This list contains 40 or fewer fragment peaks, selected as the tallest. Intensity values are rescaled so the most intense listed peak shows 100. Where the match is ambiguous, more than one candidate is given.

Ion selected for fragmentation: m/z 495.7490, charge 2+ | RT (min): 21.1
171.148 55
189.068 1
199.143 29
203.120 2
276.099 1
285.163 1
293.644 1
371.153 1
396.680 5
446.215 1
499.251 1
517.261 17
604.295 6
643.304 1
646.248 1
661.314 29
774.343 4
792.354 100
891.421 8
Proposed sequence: VVMGSPGSEK - near certain
Molecular formula: C41H71N11O15S
Theoretical neutral mass: 989.4852 Da
Matched intensity: 98%
Cleavages seen: 5 of 9
Source protein: BY PROTMAP: gi|472585803|gb|EMS23345.1| inosine/uridine-preferring nucleoside hydrolase [Rhodosporidium toruloides NP11] gi|647395803|emb|CDR37513.1| RHTO0S02e15830g1_1 [Rhodosporidium toruloides] (FGENESH: predicted gene_5.8, A0A0K3CDE1)
Protein positions: 424-433
Neutral mass: 989.483 Da
Residues the ladder does not order: P6-K10
Fragment matches:
m/z 171.148: a2
m/z 189.068: int. MG
m/z 199.143: b2
m/z 276.099: int. MGS
m/z 293.644: y6-18(2+)
m/z 371.153: int. PGSE
m/z 396.680: y8(2+)
m/z 446.215: y9(2+)
m/z 499.251: y5-18
m/z 517.261: y5
m/z 604.295: y6
m/z 643.304: y7-18
m/z 661.314: y7
m/z 774.343: y8-18
m/z 792.354: y8
m/z 891.421: y9

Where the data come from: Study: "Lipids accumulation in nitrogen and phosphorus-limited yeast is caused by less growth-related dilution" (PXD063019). The study covers Yarrowia lipolytica and Rhodotorula toruloides. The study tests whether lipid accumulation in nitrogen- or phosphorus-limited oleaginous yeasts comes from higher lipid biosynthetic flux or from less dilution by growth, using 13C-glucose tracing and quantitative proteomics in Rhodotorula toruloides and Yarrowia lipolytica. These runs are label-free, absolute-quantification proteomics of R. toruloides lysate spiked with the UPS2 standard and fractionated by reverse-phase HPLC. Recorded for this sample: strain: IFO0880; material: cells; method: label-free data-dependent acquisition, Orbitrap Fusion Lumos. Digestion protease: trypsin. Peptides were fragmented with HCD.